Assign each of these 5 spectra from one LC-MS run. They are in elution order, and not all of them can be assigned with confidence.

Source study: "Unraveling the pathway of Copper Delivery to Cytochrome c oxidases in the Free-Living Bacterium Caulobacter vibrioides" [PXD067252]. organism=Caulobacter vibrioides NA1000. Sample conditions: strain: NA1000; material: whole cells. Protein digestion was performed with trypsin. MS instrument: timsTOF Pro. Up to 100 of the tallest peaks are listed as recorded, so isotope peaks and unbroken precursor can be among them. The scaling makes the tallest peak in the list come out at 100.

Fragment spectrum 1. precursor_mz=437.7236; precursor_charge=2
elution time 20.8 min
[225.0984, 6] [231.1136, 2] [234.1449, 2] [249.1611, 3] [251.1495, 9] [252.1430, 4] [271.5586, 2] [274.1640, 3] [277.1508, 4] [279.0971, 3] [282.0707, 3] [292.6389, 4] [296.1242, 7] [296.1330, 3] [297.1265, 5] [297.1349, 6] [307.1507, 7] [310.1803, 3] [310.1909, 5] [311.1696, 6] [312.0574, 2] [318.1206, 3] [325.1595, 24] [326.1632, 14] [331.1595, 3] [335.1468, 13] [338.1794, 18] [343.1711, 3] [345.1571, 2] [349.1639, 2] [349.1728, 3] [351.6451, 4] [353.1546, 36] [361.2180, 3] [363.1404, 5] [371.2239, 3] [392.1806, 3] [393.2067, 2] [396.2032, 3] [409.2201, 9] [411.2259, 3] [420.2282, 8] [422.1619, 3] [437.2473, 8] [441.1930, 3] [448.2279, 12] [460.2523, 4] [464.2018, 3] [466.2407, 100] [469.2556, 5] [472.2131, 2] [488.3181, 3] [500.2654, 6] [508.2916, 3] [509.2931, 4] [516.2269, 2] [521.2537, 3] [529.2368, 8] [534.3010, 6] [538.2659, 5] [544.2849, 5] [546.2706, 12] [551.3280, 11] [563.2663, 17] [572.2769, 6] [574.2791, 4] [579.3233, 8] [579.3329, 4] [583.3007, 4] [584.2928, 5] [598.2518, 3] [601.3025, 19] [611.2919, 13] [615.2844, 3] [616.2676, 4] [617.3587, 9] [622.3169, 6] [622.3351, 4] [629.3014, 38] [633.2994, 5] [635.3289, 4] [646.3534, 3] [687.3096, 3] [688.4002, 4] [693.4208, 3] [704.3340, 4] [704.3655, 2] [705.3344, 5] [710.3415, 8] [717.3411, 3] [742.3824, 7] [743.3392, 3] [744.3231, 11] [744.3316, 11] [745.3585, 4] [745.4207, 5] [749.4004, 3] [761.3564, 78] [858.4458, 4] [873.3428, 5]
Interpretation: IGASHLYN - confident
Peak annotations:
- 296.1242: y2
- 546.2706: y4
- 633.2994: y5
- 704.3340: y6
- 761.3564: y7
- 466.2407: b5
- 579.3233: b6
- 742.3824: b7
- 279.0971: y2-NH3
- 392.1806: y3-NH3
- 529.2368: y4-NH3
- 615.2844: y5-H2O
- 616.2676: y5-NH3
- 687.3096: y6-NH3
- 743.3392: y7-H2O
- 744.3316: y7-NH3
- 311.1696: b4-H2O
- 448.2279: b5-H2O
- 551.3280: a6
- 296.1330: internal-ASH
- 338.1794: internal-SHL
- 353.1546: internal-GASH
- 409.2201: internal-ASHL

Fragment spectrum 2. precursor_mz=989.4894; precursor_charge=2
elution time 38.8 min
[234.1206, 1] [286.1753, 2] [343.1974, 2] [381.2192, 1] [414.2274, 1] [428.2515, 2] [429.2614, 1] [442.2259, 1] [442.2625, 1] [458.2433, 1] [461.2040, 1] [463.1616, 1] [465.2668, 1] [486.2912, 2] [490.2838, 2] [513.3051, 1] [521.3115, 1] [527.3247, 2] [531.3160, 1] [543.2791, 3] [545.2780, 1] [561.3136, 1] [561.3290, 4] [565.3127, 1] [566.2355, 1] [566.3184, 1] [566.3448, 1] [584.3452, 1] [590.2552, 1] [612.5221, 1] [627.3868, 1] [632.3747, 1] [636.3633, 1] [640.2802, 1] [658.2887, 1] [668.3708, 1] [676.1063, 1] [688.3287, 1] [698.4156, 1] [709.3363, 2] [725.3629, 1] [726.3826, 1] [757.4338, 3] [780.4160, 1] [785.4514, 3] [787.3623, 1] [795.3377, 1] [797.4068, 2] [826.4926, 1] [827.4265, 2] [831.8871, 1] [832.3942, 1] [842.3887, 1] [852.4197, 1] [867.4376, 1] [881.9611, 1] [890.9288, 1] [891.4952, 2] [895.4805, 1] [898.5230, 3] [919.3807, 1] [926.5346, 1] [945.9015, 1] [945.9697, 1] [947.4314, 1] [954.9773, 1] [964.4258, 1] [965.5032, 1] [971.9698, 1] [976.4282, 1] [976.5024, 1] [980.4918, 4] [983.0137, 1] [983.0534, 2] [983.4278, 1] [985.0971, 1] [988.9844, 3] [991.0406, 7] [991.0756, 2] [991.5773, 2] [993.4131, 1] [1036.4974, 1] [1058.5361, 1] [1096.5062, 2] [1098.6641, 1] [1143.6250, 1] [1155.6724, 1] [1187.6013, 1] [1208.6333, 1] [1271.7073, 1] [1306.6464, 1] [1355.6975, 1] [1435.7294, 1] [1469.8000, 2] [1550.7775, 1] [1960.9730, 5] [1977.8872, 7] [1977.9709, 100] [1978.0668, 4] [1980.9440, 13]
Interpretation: AKLDDN(deam)QDLANFAATLEK - doubtful; AKLDDNQ(deam)DLANFAATLEK - doubtful; AKLDDNQDLAN(deam)FAATLEK - doubtful
Peak annotations (best match):
- 490.2838: y4
- 561.3290: y5
- 428.2515: b4
- 543.2791: b5
- 709.3363: b13 2+
- 980.4918: parent-H2O 2+
- 1977.9709: parent

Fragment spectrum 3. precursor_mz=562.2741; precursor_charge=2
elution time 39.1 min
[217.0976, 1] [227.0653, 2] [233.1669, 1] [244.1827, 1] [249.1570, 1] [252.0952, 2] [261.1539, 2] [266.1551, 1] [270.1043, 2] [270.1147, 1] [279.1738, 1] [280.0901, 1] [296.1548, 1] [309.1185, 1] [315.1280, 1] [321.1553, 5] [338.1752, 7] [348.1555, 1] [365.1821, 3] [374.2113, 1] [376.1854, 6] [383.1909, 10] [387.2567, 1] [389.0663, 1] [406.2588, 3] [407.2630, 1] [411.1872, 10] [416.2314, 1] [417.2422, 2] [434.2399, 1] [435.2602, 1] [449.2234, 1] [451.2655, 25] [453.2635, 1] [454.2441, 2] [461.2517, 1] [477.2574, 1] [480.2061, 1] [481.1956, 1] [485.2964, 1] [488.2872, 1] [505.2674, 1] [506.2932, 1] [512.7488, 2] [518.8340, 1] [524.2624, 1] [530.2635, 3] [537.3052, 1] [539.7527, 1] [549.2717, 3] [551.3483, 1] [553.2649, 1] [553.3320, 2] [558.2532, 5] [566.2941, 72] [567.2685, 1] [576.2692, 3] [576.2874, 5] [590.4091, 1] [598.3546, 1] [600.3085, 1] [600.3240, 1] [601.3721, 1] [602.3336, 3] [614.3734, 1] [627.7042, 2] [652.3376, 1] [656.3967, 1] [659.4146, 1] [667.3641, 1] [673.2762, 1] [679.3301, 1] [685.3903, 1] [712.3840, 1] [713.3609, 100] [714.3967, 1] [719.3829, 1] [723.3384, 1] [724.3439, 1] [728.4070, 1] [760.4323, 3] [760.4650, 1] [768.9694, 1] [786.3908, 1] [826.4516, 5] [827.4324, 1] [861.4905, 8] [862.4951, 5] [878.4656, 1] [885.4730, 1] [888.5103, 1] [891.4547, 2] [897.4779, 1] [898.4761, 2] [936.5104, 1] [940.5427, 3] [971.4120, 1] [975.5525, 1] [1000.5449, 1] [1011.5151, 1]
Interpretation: (pyro)-EDALFDIYR - leaning
Peak annotations:
- 338.1752: y2
- 451.2655: y3
- 566.2941: y4
- 713.3609: y5
- 826.4516: y6
- 897.4779: y7
- 227.0653: b2
- 411.1872: b4
- 558.2532: b5
- 673.2762: b6
- 321.1553: y2-NH3
- 434.2399: y3-NH3
- 549.2717: y4-NH3
- 280.0901: b3-H2O
- 270.1043: a3
- 383.1909: a4
- 530.2635: a5
- 553.2649: parent-H2O 2+
- 376.1854: internal-LFD

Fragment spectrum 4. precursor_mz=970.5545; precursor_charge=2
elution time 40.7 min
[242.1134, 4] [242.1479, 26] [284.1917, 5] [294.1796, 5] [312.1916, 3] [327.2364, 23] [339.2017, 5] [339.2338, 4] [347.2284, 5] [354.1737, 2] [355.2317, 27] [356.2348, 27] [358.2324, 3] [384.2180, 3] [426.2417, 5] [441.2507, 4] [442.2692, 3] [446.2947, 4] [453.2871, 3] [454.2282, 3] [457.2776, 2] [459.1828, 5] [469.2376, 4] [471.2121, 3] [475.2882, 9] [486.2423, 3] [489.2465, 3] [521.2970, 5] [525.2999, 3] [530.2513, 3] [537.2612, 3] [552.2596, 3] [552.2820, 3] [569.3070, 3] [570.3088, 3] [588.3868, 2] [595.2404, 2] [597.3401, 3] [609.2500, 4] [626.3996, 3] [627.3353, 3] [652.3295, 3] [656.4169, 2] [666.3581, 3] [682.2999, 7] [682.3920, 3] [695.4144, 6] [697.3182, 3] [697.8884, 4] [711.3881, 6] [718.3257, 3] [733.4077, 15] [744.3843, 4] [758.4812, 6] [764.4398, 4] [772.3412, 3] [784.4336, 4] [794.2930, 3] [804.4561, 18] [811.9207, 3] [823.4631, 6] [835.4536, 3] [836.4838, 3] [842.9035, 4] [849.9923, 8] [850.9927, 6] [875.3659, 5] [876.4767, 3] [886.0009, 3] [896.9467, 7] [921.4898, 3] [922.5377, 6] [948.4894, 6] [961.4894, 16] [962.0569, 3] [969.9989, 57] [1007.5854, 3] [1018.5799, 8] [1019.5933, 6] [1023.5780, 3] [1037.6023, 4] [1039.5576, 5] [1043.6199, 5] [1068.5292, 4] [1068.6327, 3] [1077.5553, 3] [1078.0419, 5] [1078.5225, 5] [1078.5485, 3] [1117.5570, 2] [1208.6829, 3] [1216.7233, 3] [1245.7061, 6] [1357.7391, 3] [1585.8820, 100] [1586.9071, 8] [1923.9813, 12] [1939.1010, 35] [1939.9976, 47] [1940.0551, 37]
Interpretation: AVAIPSGVQVTLAGQ(deam)TVTVK - tentative
Peak annotations:
- 347.2284: y3
- 446.2947: y4
- 733.4077: y7
- 804.4561: y8
- 1018.5799: y10
- 1245.7061: y12
- 1585.8820: y16
- 849.9923: y17 2+
- 242.1479: b3
- 355.2317: b4
- 695.4144: b8
- 823.4631: b9
- 922.5377: b10
- 1023.5780: b11
- 784.4336: y16-H2O 2+
- 327.2364: a4
- 962.0569: parent-NH3 2+
- 242.1134: internal-PSG
- 442.2692: internal-QVTL
- 469.2376: internal-PSGVQ

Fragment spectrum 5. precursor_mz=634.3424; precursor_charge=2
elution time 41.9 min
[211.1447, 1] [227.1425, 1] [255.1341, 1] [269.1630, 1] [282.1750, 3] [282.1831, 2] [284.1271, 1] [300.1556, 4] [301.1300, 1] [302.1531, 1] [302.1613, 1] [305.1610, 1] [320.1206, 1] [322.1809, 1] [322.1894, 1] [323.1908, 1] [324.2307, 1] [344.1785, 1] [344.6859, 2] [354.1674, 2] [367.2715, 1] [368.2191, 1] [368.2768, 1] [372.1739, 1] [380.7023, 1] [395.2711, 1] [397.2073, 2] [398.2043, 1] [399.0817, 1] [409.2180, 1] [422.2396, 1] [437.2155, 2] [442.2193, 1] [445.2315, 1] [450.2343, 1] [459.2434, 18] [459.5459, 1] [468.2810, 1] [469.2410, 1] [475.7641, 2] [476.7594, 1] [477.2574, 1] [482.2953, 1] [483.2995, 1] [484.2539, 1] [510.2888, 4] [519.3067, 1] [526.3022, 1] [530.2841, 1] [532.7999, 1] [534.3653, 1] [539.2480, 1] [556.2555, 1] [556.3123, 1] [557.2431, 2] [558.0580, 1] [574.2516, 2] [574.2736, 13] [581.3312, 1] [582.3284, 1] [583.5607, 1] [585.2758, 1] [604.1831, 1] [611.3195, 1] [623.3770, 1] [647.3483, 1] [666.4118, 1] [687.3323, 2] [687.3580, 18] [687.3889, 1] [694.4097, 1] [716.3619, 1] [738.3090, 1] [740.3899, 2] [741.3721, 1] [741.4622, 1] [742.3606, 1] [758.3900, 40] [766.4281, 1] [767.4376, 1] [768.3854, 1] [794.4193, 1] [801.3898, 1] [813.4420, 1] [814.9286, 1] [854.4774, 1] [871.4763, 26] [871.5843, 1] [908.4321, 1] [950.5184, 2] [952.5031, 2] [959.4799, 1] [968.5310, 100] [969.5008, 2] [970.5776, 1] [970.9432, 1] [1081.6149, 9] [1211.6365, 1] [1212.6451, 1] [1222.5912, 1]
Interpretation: ADIPLAIDHFR - confident
Peak annotations:
- 322.1894: y2
- 459.2434: y3
- 574.2736: y4
- 687.3580: y5
- 344.1785: y5 2+
- 758.3900: y6
- 871.4763: y7
- 968.5310: y8
- 1081.6149: y9
- 300.1556: b3
- 397.2073: b4
- 510.2888: b5
- 581.3312: b6
- 694.4097: b7
- 305.1610: y2-NH3
- 442.2193: y3-NH3
- 556.2555: y4-H2O
- 557.2431: y4-NH3
- 740.3899: y6-H2O
- 741.3721: y6-NH3
- 950.5184: y8-H2O
- 475.7641: y8-H2O 2+
- 532.7999: y9-NH3 2+
- 482.2953: a5
- 211.1447: internal-IP
- 282.1831: internal-PLA
- 324.2307: internal-IPL
- 437.2155: internal-AIDH
- 647.3483: internal-PLAIDH
- 483.2995: a5 M+1